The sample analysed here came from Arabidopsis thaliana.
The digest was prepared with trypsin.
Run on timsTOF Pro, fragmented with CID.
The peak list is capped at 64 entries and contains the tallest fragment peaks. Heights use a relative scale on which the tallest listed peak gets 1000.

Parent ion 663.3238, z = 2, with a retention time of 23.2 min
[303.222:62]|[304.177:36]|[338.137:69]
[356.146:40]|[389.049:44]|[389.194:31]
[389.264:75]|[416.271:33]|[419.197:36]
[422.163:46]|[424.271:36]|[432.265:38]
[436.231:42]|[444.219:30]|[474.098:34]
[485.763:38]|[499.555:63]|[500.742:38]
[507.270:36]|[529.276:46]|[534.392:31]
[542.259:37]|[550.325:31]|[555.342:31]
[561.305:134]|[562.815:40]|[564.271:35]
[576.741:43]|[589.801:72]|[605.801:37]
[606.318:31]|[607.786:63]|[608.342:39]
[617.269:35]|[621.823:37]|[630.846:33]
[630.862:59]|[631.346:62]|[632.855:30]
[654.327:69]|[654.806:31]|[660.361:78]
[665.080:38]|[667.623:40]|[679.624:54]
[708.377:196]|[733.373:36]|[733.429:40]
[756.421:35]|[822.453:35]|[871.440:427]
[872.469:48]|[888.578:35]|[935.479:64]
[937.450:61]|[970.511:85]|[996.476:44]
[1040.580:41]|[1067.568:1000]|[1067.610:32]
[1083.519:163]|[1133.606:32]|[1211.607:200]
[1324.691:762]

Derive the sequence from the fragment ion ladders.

Converting the precursor at m/z 663.3238 (2+) to neutral mass gives 1324.633 Da.

The y-ion series, read from the C-terminus, with a start of 19.018 (water plus a proton):
y2 303.222: +284.204 = a gap consistent with K + R
y3 432.265: +129.043 = E
y4 561.305: +129.040 = E
y5 708.377: +147.072 = F
y6 871.440: +163.063 = Y
y7 970.511: +99.071 = V
y8 1067.568: +97.057 = P
Delta (MH+ - last y): 258.07 = perhaps E + E

Partial sequence: [258.07 Da]PVYFEE[284.204 Da].

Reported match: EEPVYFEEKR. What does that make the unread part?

258.07 Da is EE, whose residues add up to 258.085.
284.204 Da is KR, whose residues add up to 284.196.
Peptide mass: 1324.630 Da (calculated).

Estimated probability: 99%
Peak assignments:
303.222	y2+
338.137	b3-H2O+
356.146	b3+
432.265	y3+
436.231	y6++
485.763	y7++
507.270	internal-PVYF
561.305	y4+
589.801	y9-H2O++
654.327	p-H2O++
708.377	y5+
871.440	y6+
970.511	y7+
1067.568	y8+